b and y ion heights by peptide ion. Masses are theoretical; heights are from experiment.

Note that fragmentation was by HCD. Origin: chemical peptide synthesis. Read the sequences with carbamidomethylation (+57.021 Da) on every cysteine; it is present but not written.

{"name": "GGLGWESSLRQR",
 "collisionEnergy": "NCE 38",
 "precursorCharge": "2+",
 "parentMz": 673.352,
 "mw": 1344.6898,
 "ions": [[175.119, 100, "y1"], [373.717, 89, "y6 2+"], [559.789, 59, "y9 2+"], [285.156, 49, "b4"], [303.178, 46, "y2"], [228.134, 36, "b3"], [746.427, 33, "y6"], [531.278, 28, "y8 2+"], [875.469, 28, "y7"], [616.331, 25, "y10 2+"], [1043.527, 21, "b10"], [471.235, 21, "b5"], [644.841, 18, "y11 2+"], [1061.549, 15, "y8"], [1171.585, 13, "b11"], [1118.570, 13, "y9"], [600.278, 12, "b6"], [438.238, 10, "y7 2+"], [459.279, 8, "y3"], [115.050, 4, "b2"], [887.426, 4, "b9"], [522.267, 2, "b10 2+"]]}

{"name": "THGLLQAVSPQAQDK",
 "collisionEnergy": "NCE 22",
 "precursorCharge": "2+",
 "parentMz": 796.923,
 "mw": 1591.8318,
 "ions": [[773.379, 100, "y7"], [820.468, 85, "b8"], [1354.733, 82, "y13"], [239.114, 73, "b2"], [522.303, 54, "b5"], [943.484, 53, "y9"], [1071.543, 52, "y10"], [686.347, 47, "y6"], [907.500, 45, "b9"], [1184.627, 41, "y11"], [872.447, 40, "y8"], [650.362, 37, "b6"], [409.219, 36, "b4"], [721.399, 35, "b7"], [746.399, 23, "y14 2+"], [296.135, 17, "b3"], [1297.711, 12, "y12"], [723.870, 12, "b14 2+"], [1446.734, 11, "b14"], [390.198, 11, "y3"], [262.140, 10, "y2"], [1203.648, 9, "b12"], [1331.707, 9, "b13"], [461.235, 9, "y4"], [147.113, 7, "y1"], [1132.611, 4, "b11"]]}

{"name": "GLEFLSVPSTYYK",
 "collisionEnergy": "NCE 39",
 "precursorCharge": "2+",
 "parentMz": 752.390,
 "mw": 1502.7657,
 "ions": [[758.372, 100, "y6"], [171.113, 89, "b2"], [300.155, 45, "b3"], [310.176, 37, "y2"], [147.113, 32, "y1"], [473.239, 24, "y3"], [574.287, 14, "y4"], [661.319, 14, "y5"], [857.440, 11, "y7"], [944.472, 10, "y8"], [1057.556, 4, "y9"], [447.224, 2, "b4"]]}

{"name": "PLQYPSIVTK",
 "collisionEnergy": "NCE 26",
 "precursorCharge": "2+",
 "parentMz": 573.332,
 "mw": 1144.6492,
 "ions": [[935.520, 100, "y8"], [644.398, 91, "y6"], [807.461, 90, "y7"], [339.203, 65, "b3"], [211.144, 61, "b2"], [1048.604, 31, "y9"], [502.266, 29, "b4"], [248.160, 18, "y2"], [898.503, 10, "b8"], [147.113, 8, "y1"], [347.229, 8, "y3"], [524.805, 7, "y9 2+"], [468.263, 6, "y8 2+"], [799.435, 6, "b7"], [322.703, 6, "y6 2+"], [999.551, 3, "b9"], [547.345, 3, "y5"], [686.351, 2, "b6"], [460.313, 2, "y4"], [599.319, 1, "b5"]]}

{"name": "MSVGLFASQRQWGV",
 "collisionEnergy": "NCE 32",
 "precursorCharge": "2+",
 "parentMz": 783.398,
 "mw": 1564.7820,
 "ions": [[1078.543, 100, "y9"], [931.474, 72, "y8"], [860.437, 57, "y7"], [1248.648, 43, "y11"], [219.080, 19, "b2"], [375.170, 17, "b4"], [1191.627, 17, "y10"], [645.347, 14, "y5"], [1205.609, 11, "b11"], [773.405, 11, "y6"], [1077.551, 9, "b10"], [1347.717, 7, "y12"], [361.187, 6, "y3"], [674.362, 5, "y12 2+"], [488.254, 5, "b5"], [318.148, 2, "b3"], [1434.749, 2, "y13"], [175.108, 2, "y2"], [724.859, 1, "b13 2+"], [489.246, 1, "y4"]]}

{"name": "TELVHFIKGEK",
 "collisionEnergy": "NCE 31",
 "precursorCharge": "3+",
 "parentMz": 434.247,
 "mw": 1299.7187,
 "ions": [[429.745, 100, "y7 2+"], [535.821, 57, "y9 2+"], [231.098, 37, "b2"], [147.113, 34, "y1"], [479.279, 29, "y8 2+"], [721.424, 29, "y6"], [600.343, 27, "y10 2+"], [858.483, 22, "y7"], [333.177, 22, "y3"], [420.734, 20, "b7 2+"], [461.272, 14, "y4"], [574.356, 12, "y5"], [344.182, 5, "b3"], [361.216, 4, "y6 2+"]]}

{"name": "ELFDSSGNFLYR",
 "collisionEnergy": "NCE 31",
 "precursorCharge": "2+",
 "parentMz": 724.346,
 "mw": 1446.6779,
 "ions": [[943.463, 100, "y8"], [1058.490, 93, "y9"], [1205.559, 73, "y10"], [856.431, 62, "y7"], [769.399, 55, "y6"], [243.134, 52, "b2"], [338.182, 30, "y2"], [175.119, 22, "y1"], [451.266, 20, "y3"], [598.335, 17, "y4"], [712.378, 12, "y5"], [505.229, 3, "b4"], [390.202, 3, "b3"], [472.235, 2, "y8 2+"], [603.283, 1, "y10 2+"], [850.358, 1, "b8"], [592.261, 1, "b5"], [1318.643, 1, "y11"], [997.426, 1, "b9"]]}

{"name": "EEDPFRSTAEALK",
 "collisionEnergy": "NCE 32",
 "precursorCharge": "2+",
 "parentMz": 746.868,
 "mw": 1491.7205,
 "ions": [[560.311, 100, "y10 2+"], [147.113, 45, "y1"], [1233.538, 34, "b11"], [1162.501, 32, "b10"], [260.197, 25, "y2"], [1346.622, 24, "b12"], [331.234, 14, "y3"], [581.754, 10, "b10 2+"], [617.825, 7, "y11 2+"], [1033.458, 7, "b9"], [1119.616, 6, "y10"], [617.273, 5, "b11 2+"], [259.092, 5, "b2"], [481.714, 4, "b8 2+"]]}

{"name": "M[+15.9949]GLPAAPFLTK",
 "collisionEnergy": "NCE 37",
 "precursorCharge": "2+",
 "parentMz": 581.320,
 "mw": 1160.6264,
 "ions": [[318.148, 100, "b3"], [205.064, 93, "b2"], [605.366, 63, "y5"], [844.493, 57, "y8"], [676.403, 18, "y6"], [361.245, 15, "y3"], [248.160, 14, "y2"], [422.750, 10, "y8 2+"], [747.440, 9, "y7"], [147.113, 5, "y1"], [508.313, 5, "y4"], [557.275, 1, "b6"], [957.577, 1, "y9"], [1014.598, 1, "y10"], [486.238, 1, "b5"], [303.186, 1, "y5 2+"], [479.292, 1, "y9 2+"]]}

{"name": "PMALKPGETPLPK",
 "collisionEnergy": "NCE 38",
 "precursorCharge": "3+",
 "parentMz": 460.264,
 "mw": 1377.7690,
 "ions": [[244.166, 100, "y2"], [838.467, 53, "y8"], [300.138, 33, "b3"], [229.101, 29, "b2"], [147.113, 28, "y1"], [454.302, 21, "y4"], [413.222, 11, "b4"], [463.244, 10, "b9 2+"], [741.414, 9, "y7"], [419.737, 8, "y8 2+"], [555.350, 7, "y5"], [925.481, 5, "b9"], [541.317, 5, "b5"], [568.313, 4, "b11 2+"], [483.785, 4, "y9 2+"], [966.562, 4, "y9"], [357.250, 3, "y3"], [511.771, 3, "b10 2+"], [638.369, 3, "b6"], [641.365, 3, "y12 2+"], [412.720, 3, "b8 2+"], [684.393, 3, "y6"], [319.688, 2, "b6 2+"], [227.655, 2, "y4 2+"], [695.391, 2, "b7"]]}

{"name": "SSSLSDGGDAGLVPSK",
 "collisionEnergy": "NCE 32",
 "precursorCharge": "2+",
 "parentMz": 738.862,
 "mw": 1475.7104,
 "ions": [[331.198, 100, "y3"], [1102.537, 30, "y12"], [1015.505, 14, "y11"], [430.266, 14, "y4"], [900.479, 13, "y10"], [234.145, 11, "y2"], [262.103, 10, "b3"], [147.113, 9, "y1"], [671.409, 6, "y7"], [175.071, 5, "b2"], [600.372, 5, "y6"], [843.457, 4, "y9"], [786.436, 3, "y8"], [375.187, 3, "b4"], [1215.622, 3, "y13"], [462.219, 3, "b5"], [934.375, 2, "b11"], [1302.654, 1, "y14"], [1146.527, 1, "b13"], [806.316, 1, "b9"], [551.772, 1, "y12 2+"], [577.246, 1, "b6"]]}